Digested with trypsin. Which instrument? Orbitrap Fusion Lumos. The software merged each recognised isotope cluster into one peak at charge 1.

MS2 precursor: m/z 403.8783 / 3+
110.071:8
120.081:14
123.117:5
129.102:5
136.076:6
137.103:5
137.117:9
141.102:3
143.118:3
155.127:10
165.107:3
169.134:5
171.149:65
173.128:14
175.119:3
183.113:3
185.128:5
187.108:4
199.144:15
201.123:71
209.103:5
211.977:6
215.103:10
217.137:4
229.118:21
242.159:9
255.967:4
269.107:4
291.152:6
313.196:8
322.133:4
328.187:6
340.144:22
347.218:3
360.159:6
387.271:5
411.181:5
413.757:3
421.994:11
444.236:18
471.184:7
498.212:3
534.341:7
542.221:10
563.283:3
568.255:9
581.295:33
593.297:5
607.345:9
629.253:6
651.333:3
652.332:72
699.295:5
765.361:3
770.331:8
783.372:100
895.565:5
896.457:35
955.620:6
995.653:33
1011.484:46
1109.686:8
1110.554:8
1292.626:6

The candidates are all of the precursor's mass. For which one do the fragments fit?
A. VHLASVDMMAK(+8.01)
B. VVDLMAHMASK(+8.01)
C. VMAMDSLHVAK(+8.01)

B

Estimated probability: 99%
Ions assigned: 110.071 (imm. H), 137.117 (y1-H2O), 155.127 (y1), 171.149 (a2), 187.108 (int. VD-CO), 199.144 (b2), 201.123 (int. DL-CO), 209.103 (int. AH), 215.103 (int. VD), 229.118 (int. DL), 242.159 (y2), 269.107 (int. HM), 291.152 (y5(2+)), 313.196 (y3), 328.187 (int. VDL), 340.144 (int. MAH), 360.159 (int. DLM), 411.181 (int. AHMA), 444.236 (y4), 471.184 (int. MAHM), 563.283 (y5-H2O), 581.295 (y5), 652.332 (y6), 765.361 (y7-H2O), 783.372 (y7), 896.457 (y8), 1011.484 (y9), 1110.554 (y10)